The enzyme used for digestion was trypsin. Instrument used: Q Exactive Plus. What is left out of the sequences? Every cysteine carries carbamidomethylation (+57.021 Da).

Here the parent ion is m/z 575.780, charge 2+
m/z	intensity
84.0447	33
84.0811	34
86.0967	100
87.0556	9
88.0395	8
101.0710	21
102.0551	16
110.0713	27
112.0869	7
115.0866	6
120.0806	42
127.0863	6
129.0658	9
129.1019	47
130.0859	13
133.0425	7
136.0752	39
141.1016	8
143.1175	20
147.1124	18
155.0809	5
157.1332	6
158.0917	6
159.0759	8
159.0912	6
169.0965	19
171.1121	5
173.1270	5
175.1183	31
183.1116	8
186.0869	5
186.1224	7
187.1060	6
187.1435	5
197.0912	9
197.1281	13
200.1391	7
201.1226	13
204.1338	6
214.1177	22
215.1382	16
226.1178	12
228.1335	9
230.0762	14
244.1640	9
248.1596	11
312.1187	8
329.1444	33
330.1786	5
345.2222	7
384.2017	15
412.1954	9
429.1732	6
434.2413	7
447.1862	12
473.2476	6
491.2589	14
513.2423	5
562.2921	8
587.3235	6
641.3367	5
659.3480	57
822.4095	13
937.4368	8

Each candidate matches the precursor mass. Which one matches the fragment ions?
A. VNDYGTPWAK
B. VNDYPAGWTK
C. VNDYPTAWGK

Answer: B
Compare the matched b and y ions: 7 for A, 11 for B and 9 for C.

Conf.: 99%
Peak identities: immonium K-NH3 = 84.0811; immonium N = 87.0556; immonium D = 88.0395; y1-H2O = 129.1019; y1-NH3 = 130.0859; immonium Y = 136.0752; y1 = 147.1124; immonium W = 159.0912; a2 = 186.1224; b2-NH3 = 197.0912; b2 = 214.1177; internal-PAG = 226.1178; y2 = 248.1596; b3-NH3 = 312.1187; b3 = 329.1444; y6^2+ = 330.1786; internal-PAGW = 412.1954; y3 = 434.2413; internal-DYPA = 447.1862; y4-H2O = 473.2476; y4 = 491.2589; internal-PAGWT = 513.2423; y5 = 562.2921; y6-H2O = 641.3367; y6 = 659.3480; y7 = 822.4095; y8 = 937.4368